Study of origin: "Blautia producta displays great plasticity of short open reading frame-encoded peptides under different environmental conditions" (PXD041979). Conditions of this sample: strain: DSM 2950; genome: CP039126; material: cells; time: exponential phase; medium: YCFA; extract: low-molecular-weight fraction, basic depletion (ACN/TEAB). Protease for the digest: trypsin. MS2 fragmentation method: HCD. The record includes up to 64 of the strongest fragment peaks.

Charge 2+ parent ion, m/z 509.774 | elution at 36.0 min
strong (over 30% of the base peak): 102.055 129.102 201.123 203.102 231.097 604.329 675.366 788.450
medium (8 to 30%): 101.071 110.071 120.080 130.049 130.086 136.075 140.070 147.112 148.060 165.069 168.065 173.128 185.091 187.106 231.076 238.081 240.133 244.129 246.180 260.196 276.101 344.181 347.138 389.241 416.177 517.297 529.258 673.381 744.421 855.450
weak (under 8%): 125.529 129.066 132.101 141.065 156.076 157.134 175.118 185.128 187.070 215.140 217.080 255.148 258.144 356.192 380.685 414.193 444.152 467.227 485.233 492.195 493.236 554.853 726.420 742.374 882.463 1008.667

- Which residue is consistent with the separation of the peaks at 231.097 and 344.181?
  Gap of 113.084 observed, consistent with residue mass 113.084 for leucine or isoleucine (L/I).

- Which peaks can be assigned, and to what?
  y1-H2O = 129.102, b2 = 231.097, a2 = 203.102, y7 = 788.450, y6 = 675.366, y5 = 604.329, imm(E) = 102.055, y2 = 260.196, y1 = 147.112, int(ASEQ) = 416.177, imm(Q) = 101.071, y1-NH3 = 130.086, b3 = 344.181, y4 = 517.297, int(LA-CO) = 157.134, int(SE) = 217.080, int(LA) = 185.128

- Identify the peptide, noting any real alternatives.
  TELASEQIK
Posterior probability: 99%

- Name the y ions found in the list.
  y1, y2, y4, y5, y6 and y7.

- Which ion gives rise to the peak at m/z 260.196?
  mz=260.196; ion=y2; description=the last 2 residues (IK), charge 1+